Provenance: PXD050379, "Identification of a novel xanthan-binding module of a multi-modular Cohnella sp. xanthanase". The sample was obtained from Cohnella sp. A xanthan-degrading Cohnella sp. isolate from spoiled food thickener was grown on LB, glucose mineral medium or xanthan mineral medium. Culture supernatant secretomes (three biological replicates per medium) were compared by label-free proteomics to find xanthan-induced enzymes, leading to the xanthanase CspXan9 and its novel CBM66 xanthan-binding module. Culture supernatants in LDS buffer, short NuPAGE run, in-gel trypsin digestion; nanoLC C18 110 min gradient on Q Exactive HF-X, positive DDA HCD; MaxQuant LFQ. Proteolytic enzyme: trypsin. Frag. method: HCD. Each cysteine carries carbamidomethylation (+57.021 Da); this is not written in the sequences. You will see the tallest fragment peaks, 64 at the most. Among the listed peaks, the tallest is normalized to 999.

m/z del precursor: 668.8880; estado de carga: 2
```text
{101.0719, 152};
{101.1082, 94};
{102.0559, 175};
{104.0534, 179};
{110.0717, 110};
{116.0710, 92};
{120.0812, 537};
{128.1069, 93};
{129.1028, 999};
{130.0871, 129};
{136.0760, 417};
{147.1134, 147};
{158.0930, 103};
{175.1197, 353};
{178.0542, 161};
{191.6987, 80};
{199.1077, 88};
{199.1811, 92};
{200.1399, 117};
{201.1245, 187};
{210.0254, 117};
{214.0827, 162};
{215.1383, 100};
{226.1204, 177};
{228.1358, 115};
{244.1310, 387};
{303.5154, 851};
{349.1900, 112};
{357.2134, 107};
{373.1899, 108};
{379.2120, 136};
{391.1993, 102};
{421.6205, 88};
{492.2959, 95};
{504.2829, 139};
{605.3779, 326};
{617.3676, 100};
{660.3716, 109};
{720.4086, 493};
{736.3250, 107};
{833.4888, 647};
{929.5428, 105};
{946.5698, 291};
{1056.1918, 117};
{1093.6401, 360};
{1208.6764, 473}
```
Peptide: KDFLIDLIGFR, probability 0.99
Mods: none; Formula: C64H101N15O16; Bonds covered: 9 of 10; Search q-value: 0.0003; Protein: 2-oxoglutarate dehydrogenase E1 component (odhA, A0ABT6TET2); Measured neutral mass: 1335.761 Da
What each peak is: 175.12: y(1), 379.21: y(3), 492.30: y(4), 605.38: y(5), 720.41: y(6), 833.49: y(7), 946.57: y(8), 1093.64: y(9), 1208.68: y(10), 244.13: b(2), 391.20: b(3), 504.28: b(4), 617.37: b(5), 158.09: y(1)-NH3, 929.54: y(8)-NH3, 226.12: b(2)-H2O, 373.19: b(3)-H2O, 101.11: a(1), 660.37: prec-NH3^2+, 120.08: imm. F